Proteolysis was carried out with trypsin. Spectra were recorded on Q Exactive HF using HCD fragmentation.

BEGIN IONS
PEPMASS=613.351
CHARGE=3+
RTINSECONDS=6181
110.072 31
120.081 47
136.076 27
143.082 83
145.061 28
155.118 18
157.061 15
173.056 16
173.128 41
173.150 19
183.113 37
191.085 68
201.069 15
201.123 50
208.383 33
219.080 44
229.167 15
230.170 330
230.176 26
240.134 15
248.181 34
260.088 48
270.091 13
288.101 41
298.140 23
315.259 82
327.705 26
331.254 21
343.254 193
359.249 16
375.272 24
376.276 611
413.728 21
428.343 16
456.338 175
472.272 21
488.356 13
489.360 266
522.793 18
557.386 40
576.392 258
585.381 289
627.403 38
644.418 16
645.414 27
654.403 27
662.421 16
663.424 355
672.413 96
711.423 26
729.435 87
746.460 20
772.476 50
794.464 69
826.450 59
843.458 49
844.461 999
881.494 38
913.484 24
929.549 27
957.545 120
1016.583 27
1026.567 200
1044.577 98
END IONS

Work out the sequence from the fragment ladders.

The 3+ precursor ion, m/z 613.351, has neutral mass 1837.031 Da.

y series read C-terminus first; origin at water plus a proton (19.018):
y1 376.276: +357.258 = K(+229.16)
y2 489.360: +113.084 = L/I
y3 576.392: +87.032 = S
y4 663.424: +87.032 = S
y5 794.464: +131.040 = M
y6 881.494: +87.030 = S
Last y -> MH+ (whole peptide): 956.54 = an unresolved gap

b series from the N-terminal end, starting value H+ (1.007):
b1 343.254: +342.247 = L/I with the terminal +229.16
b2 456.338: +113.084 = L/I
b3 585.381: +129.043 = E
b4 672.413: +87.032 = S
b5 729.435: +57.022 = G
b6 844.461: +115.026 = D
b7 957.545: +113.084 = L/I
b8 1044.577: +87.032 = S

For the matched peptide, [TMT6plex]-LLESGDLSMSSIK[TMT6plex], the calculated mass is 1837.027 Da. These steps cannot tell L from I.

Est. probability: 0.99
Peak annotations:
145.061 → internal-SG
173.056 → internal-GD
173.128 → internal-LS-CO
183.113 → internal-LS-H2O
191.085 → internal-SM-CO
201.069 → internal-SM-H2O
201.123 → internal-LS
219.080 → internal-SM
230.170 → whole tag
260.088 → internal-SGD
315.259 → a1+
343.254 → b1+
359.249 → y1-NH3+
376.276 → y1+
428.343 → a2+
456.338 → b2+
489.360 → y2+
557.386 → a3+
576.392 → y3+
585.381 → b3+
644.418 → a4+
645.414 → y4-H2O+
654.403 → b4-H2O+
663.424 → y4+
672.413 → b4+
711.423 → b5-H2O+
729.435 → b5+
794.464 → y5+
826.450 → b6-H2O+
844.461 → b6+
881.494 → y6+
929.549 → a7+
957.545 → b7+
1016.583 → a8+
1026.567 → b8-H2O+
1044.577 → b8+